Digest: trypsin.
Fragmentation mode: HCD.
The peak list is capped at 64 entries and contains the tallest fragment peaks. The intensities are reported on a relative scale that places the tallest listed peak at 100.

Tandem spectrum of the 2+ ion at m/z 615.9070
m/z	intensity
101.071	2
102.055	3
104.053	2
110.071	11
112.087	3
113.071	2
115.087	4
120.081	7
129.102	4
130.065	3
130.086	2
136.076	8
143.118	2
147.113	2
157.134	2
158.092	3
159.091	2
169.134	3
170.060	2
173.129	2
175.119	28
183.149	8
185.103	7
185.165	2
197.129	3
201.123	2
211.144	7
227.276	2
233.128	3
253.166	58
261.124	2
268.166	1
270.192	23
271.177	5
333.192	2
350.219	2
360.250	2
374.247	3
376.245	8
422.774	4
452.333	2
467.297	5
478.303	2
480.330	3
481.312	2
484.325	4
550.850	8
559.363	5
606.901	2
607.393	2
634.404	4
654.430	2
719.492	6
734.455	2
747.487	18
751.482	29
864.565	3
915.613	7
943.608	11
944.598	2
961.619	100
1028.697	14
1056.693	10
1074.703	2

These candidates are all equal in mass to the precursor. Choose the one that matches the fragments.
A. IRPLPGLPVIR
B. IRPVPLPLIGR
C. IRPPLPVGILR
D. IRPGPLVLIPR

Answer: A
Matching b and y ions: 17 for A, 7 for B, 9 for C and 9 for D.

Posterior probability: 0.99
Fragment assignments: {"imm(R-NH3)": 112.09, "y1-NH3": 158.09, "internal PV-CO": 169.13, "y1": 175.12, "internal PL-CO": 183.15, "internal PV": 197.13, "internal PL": 211.14, "b2-NH3": 253.17, "internal LPG": 268.17, "b2": 270.19, "y2-NH3": 271.18, "b3-NH3": 350.22, "b7(2+)": 374.25, "y7(2+)": 376.25, "b8(2+)": 422.77, "a4": 452.33, "y4-NH3": 467.30, "internal PLPGL": 478.30, "b4": 480.33, "y9(2+)": 481.31, "y4": 484.33, "y10-NH3(2+)": 550.85, "y10(2+)": 559.36, "p-H2O(2+)": 606.90, "p-NH3(2+)": 607.39, "b6": 634.40, "y6": 654.43, "a7": 719.49, "y7-NH3": 734.46, "b7": 747.49, "y7": 751.48, "y8": 864.57, "a9": 915.61, "b9": 943.61, "y9-NH3": 944.60, "y9": 961.62, "a10": 1028.70, "b10": 1056.69}